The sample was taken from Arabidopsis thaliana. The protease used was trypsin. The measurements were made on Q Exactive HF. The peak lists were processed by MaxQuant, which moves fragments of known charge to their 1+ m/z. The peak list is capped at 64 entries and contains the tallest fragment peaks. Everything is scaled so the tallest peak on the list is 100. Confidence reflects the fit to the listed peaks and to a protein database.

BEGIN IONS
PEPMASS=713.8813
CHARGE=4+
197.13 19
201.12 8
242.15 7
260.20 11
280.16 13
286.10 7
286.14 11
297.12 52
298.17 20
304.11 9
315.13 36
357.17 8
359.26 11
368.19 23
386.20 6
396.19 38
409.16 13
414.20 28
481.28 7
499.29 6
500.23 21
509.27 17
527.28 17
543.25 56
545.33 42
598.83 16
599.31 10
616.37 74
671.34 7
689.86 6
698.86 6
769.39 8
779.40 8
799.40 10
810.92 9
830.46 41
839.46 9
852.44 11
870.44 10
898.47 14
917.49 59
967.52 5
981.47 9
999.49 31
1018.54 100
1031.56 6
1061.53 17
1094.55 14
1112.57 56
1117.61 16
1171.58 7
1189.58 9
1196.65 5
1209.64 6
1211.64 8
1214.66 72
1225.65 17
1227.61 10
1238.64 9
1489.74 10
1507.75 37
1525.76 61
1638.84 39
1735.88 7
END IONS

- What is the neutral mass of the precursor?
  Neutral mass: 2851.496 Da; formula: (m/z − 1.00728) × 4.

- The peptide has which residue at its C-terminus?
  That is lysine (K).

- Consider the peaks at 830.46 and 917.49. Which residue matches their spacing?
  For a gap of 87.03, the match is serine (S), with residue mass 87.03.

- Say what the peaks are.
  y2 +LK at 260.20, y3 +V at 359.26, y5 +GE at 545.33, y6 +A at 616.37, y8 +DV at 830.46, y9 +S at 917.49, y10 +T at 1018.54, y11 +V at 1117.61, y12 +P at 1214.66, b3 +EGQ at 315.13, b4 +V at 414.20, b5 +I at 527.28, b11 at 1238.64, b13(2+) +GT at 698.86, b14 +E at 1525.76, b15 +L at 1638.84, b16 +P at 1735.88, y12-H2O at 1196.65, y12-H2O(2+) at 598.83, y23-NH3(2+) at 1211.64, b3-H2O at 297.12, b4-H2O at 396.19, b5-H2O at 509.27, b13-H2O(2+) at 689.86, b14-H2O at 1507.75, b15-H2O(2+) at 810.92, a4 at 386.20, a5 at 499.29, internal-PV at 197.13, internal-VT at 201.12, internal-QL at 242.15, internal-PVT-H2O at 280.16, internal-TSD-H2O at 286.10, internal-DVA at 286.14, internal-PVT at 298.17, internal-TSD at 304.11, internal-VAGE at 357.17, internal-PVTSD at 500.23

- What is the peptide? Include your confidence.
  * EGQVIGYLHQLGTELPVTSDVAGEVLK	0.99

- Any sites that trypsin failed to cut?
  No.